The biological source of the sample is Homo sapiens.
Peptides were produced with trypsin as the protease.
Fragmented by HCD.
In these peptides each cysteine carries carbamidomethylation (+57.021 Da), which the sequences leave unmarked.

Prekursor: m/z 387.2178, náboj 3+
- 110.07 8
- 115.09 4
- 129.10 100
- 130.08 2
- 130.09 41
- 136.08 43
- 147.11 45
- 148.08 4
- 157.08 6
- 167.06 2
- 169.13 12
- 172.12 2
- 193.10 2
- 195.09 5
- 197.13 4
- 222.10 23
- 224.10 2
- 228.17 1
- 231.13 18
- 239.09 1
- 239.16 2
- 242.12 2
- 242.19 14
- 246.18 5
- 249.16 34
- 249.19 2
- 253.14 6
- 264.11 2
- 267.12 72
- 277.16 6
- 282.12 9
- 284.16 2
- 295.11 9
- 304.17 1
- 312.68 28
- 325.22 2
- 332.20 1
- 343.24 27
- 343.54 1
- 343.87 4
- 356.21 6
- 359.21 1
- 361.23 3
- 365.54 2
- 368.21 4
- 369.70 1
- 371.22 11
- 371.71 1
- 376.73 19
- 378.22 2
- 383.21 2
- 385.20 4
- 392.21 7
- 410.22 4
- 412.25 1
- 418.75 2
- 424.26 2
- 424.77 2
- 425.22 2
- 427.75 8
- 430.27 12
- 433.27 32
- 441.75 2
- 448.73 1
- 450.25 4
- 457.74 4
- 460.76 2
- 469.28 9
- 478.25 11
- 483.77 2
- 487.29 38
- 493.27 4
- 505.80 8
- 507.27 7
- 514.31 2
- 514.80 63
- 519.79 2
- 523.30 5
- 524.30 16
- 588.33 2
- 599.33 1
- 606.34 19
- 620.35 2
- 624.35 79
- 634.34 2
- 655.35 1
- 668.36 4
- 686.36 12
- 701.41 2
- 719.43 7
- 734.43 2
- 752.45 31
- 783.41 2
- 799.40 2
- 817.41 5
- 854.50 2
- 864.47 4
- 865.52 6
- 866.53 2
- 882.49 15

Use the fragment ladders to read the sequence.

Precursor m/z 387.2178 at 3+ works out to 1158.632 Da neutral mass.

y ions: C-terminus first, starting mass water plus a proton (19.018):
y1 147.11: +128.09 = K
y2 246.18: +99.07 = V
y3 343.24: +97.06 = P
y4 430.27: +87.03 = S
y5 487.29: +57.02 = G
y6 624.35: +137.06 = H
y7 752.45: +128.10 = K
Delta mass, final y ion to intact peptide (MH+): 407.19 = a stretch that the mass alone does not identify

b ions in order from the N-terminus, measured from a proton (1.007):
b2 295.11: +294.10 = maybe F + M(+15.99), or M + Y; order not shown
b 817.41: +522.30 = a stretch that the mass alone does not identify
Step from the last b ion to MH+ less water: 324.22 = a stretch that the mass alone does not identify

Given the precursor mass, the b ion at 295.11 and the y ion at 752.45 break bonds that are 113.09 apart: L/I

Putting the steps together: [294.10 Da]LKHGSPVK. This is not a full sequence. Mass does not tell L from I, so L stands for either.

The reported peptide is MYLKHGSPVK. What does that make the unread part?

294.10 = MY (calculated 294.104)
Whole peptide: calculated 1158.622 Da, measured 1158.632.

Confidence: 0.99
Assignments:
147.11 y1 +K
246.18 y2 +V
343.24 y3 +P
172.12 y3++
430.27 y4 +S
487.29 y5 +G
624.35 y6 +H
312.68 y6++
752.45 y7 +K
376.73 y7++
433.27 y8++ +L
514.80 y9++ +Y
343.54 y9+++
295.11 b2 +MY
817.41 b7
457.74 b8++ +P
507.27 b9++ +V
129.10 y1-H2O
130.09 y1-NH3
228.17 y2-H2O
325.22 y3-H2O
412.25 y4-H2O
469.28 y5-H2O
606.34 y6-H2O
734.43 y7-H2O
368.21 y7-NH3++
424.26 y8-H2O++
505.80 y9-H2O++
655.35 b5-H2O
799.40 b7-H2O
448.73 b8-H2O++
267.12 a2
169.13 internal-PV-CO
195.09 internal-HG
197.13 internal-PV
224.10 internal-GSP-H2O
242.12 internal-GSP
242.19 internal-LK
249.16 internal-YL-CO
264.11 internal-HGS-H2O
277.16 internal-YL
282.12 internal-HGS
284.16 internal-SPV
410.22 internal-KHGS
110.07 immonium H
136.08 immonium Y